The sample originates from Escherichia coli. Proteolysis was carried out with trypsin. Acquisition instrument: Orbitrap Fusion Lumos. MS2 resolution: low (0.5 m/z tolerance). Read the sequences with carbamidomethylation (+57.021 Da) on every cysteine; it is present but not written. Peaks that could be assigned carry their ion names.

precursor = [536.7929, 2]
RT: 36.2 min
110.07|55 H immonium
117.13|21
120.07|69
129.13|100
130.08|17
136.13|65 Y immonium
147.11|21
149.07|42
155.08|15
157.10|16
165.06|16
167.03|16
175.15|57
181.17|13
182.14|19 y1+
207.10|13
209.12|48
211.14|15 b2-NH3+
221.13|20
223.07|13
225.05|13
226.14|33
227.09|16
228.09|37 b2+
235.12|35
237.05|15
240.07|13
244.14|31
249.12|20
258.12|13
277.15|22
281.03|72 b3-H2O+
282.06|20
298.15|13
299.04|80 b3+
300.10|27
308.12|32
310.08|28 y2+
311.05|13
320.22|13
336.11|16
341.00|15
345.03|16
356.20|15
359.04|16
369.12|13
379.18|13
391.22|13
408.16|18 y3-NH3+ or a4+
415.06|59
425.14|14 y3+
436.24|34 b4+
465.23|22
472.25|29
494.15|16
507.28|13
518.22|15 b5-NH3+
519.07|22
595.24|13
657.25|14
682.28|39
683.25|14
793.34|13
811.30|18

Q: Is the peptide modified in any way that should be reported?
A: No modification to report.

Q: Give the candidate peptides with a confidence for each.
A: VQAHVIDKY
Certainty: 99%
Competing matches: n/a

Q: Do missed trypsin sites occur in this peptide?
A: Missed cleavage count: 1; located after K8.

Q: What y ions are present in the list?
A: y1, y2 and y3.

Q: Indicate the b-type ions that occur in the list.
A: b2, b3 and b4.

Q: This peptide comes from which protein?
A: Chromosome partition protein MukF (mukF, Q8XDG2), residues 432 to 440.